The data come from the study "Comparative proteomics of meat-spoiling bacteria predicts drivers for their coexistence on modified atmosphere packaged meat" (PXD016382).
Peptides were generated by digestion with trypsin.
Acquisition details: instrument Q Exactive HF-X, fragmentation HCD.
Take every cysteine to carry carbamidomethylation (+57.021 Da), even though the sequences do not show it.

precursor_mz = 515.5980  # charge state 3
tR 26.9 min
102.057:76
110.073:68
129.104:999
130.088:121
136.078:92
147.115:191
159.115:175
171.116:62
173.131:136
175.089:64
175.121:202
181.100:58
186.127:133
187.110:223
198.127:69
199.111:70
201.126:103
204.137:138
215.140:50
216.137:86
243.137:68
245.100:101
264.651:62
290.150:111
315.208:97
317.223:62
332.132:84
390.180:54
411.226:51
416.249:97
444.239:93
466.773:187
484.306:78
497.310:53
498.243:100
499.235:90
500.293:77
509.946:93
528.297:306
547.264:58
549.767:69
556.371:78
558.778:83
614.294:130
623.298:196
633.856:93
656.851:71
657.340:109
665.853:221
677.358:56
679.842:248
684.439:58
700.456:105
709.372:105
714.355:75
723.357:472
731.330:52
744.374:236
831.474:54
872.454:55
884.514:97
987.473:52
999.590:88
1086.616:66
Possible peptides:
  VSLEEDKSEPQQR - 0.99
Modifications: none | Molecular formula: C63H105N19O26 | Calculated monoisotopic mass: 1543.7478 Da | Precursor mass error: +15.7 ppm | Explained intensity: 34% | Bond coverage: 8 of 12 | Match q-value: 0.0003 | Precursor neutral mass: 1543.772 Da | Order not shown by the fragments: E5-K7, P10-Q12
Peak annotations:
102.057:76 = imm. E
110.073:68 = ?
129.104:999 = ?
130.088:121 = ?
136.078:92 = ?
147.115:191 = ?
159.115:175 = a2+
171.116:62 = ?
173.131:136 = ?
175.089:64 = ?
175.121:202 = y1+
181.100:58 = ?
186.127:133 = ?
187.110:223 = b2+
198.127:69 = ?
199.111:70 = ?
201.126:103 = ?
204.137:138 = ?
215.140:50 = ?
216.137:86 = ?
243.137:68 = ?
245.100:101 = ?
264.651:62 = y4++
290.150:111 = ?
315.208:97 = ?
317.223:62 = ?
332.132:84 = ?
390.180:54 = ?
411.226:51 = b4-H2O+
416.249:97 = ?
444.239:93 = ?
466.773:187 = ?
484.306:78 = ?
497.310:53 = ?
498.243:100 = ?
499.235:90 = ?
500.293:77 = ?
509.946:93 = ?
528.297:306 = y4+
547.264:58 = ?
549.767:69 = y9-H2O++
556.371:78 = ?
558.778:83 = y9++
614.294:130 = y10-H2O++
623.298:196 = y10++
633.856:93 = ?
656.851:71 = ?
657.340:109 = y5+
665.853:221 = ?
677.358:56 = ?
679.842:248 = y11++
684.439:58 = ?
700.456:105 = ?
709.372:105 = ?
714.355:75 = y12-H2O++
723.357:472 = y12++
731.330:52 = ?
744.374:236 = y6+
831.474:54 = ?
872.454:55 = ?
884.514:97 = ?
987.473:52 = ?
999.590:88 = ?
1086.616:66 = ?